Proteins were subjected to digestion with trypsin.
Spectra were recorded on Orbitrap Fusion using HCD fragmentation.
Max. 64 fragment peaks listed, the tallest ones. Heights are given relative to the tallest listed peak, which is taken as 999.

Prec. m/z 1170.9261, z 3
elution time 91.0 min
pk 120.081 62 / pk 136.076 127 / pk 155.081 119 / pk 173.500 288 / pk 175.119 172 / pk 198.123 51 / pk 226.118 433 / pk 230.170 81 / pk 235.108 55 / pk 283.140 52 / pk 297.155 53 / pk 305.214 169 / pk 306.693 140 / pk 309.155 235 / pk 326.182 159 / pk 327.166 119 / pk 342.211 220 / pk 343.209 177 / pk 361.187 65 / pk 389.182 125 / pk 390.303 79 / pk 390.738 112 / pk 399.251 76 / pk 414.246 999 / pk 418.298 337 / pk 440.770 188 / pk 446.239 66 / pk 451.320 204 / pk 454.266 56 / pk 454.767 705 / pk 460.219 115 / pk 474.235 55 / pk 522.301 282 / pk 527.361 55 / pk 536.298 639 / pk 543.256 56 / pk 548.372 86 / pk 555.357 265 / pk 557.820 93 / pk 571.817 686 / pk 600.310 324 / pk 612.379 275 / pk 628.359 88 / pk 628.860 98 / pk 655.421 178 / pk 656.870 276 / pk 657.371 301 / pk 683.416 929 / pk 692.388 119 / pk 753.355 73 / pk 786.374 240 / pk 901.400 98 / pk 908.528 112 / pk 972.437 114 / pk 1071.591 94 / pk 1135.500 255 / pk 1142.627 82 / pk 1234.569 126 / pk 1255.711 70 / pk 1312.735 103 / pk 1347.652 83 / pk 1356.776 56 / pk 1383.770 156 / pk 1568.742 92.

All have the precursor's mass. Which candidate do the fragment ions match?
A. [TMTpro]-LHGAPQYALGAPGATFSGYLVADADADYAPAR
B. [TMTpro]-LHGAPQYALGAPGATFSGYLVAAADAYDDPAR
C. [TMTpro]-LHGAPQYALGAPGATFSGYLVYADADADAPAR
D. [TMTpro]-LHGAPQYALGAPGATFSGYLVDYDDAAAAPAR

C
Matched fragment ions of the b and y series: 25 for A, 24 for B, 29 for C and 25 for D.

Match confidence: near certain
What each peak is:
414.246  y4
683.416  b4
454.767  b6^2+
571.817  b8^2+
536.298  b7^2+
226.118  int. PQ
418.298  b1
600.310  y6
657.371  b10^2+ 13C
656.870  b10^2+
612.379  b3
555.357  b2
1135.500  y11
786.374  y8
342.211  b4^2+
655.421  a4
343.209  y3
175.119  y1
305.214  cleaved tag
326.182  y3-NH3
1383.770  b11
306.693  b3^2+
136.076  imm(Y)
1234.569  y12
389.182  int. PQY
155.081  int. PG
327.166  int. PGAT
692.388  b11^2+
460.219  int. APQY
972.437  y10
390.738  b5^2+
908.528  b6
1312.735  b10
901.400  y9
628.860  b9^2+ 13C
1071.591  b7
628.359  b9^2+
1347.652  y13
1142.627  b8
390.303  a1
1255.711  b9
120.081  imm(F)
474.235  int. PGATF
527.361  a2
235.108  int. YA
297.155  int. APQ
283.140  int. GAPG
198.123  int. PQ-CO